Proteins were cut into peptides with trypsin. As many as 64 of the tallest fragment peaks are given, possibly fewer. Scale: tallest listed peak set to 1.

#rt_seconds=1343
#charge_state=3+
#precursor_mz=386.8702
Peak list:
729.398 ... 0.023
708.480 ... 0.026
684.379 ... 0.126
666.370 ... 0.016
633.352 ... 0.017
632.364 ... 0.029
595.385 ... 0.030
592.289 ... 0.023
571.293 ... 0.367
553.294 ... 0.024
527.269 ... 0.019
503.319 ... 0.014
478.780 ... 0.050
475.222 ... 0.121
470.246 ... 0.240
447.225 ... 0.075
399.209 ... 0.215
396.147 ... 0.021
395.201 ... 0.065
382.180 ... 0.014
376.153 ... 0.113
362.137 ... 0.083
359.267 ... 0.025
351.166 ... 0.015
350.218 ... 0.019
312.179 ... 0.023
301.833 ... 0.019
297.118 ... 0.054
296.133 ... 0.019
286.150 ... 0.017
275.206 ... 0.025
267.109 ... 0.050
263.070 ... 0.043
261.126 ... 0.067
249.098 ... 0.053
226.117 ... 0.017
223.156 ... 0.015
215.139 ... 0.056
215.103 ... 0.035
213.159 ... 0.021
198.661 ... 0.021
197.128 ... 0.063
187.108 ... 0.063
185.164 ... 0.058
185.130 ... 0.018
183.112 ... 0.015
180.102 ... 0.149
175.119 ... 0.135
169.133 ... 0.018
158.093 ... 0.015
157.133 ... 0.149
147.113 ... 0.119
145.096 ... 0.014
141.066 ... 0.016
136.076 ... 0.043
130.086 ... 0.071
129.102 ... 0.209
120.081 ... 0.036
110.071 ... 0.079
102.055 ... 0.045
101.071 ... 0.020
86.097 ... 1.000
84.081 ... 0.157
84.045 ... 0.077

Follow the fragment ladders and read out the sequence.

The precursor, m/z 386.8702 with charge state 3+, has neutral mass 1157.589 Da.

y ladder, read from the C-terminal end, beginning with water plus a proton (19.018):
y1 175.119: +156.101 = R
y2 312.179: +137.060 = H
y3 399.209: +87.030 = S
y4 470.246: +71.037 = A
y5 571.293: +101.047 = T
y6 684.379: +113.086 = L/I
Taking the last y ion from MH+ leaves 474.22 = an unread stretch

b ladder, read from the N-terminal end, beginning with a proton (1.007):
b2 261.126: +260.119 = possibly L/I + M(+15.99), or P + Y (order not shown)
b3 376.153: +115.027 = D
b4 475.222: +99.069 = V

Combined: (260.119 Da)DVLTASHR. These steps give only the mass of each gap. L = Leu or Ile.

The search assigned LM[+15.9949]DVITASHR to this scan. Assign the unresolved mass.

260.119 = LM[+15.9949] (calculated 260.119)
The peptide's calculated mass is 1157.586 Da.

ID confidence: high
Peak annotations: y1+ at 175.119, y2+ at 312.179, y3+ at 399.209, y4+ at 470.246, y5+ at 571.293, y5++ at 286.150, y6+ at 684.379, b2+ at 261.126, b3+ at 376.153, b4+ at 475.222, y1-NH3+ at 158.093, y3-NH3+ at 382.180, y6-H2O+ at 666.370, b2-CH4SO+ at 197.128, a4+ at 447.225, internal VI-CO at 185.164, internal DV-CO at 187.108, internal VI at 213.159, internal DV at 215.103, internal IT at 215.139, internal M[+15.9949]D at 263.070, internal ASH at 296.133, internal M[+15.9949]DV at 362.137, immonium L/I at 86.097, immonium H at 110.071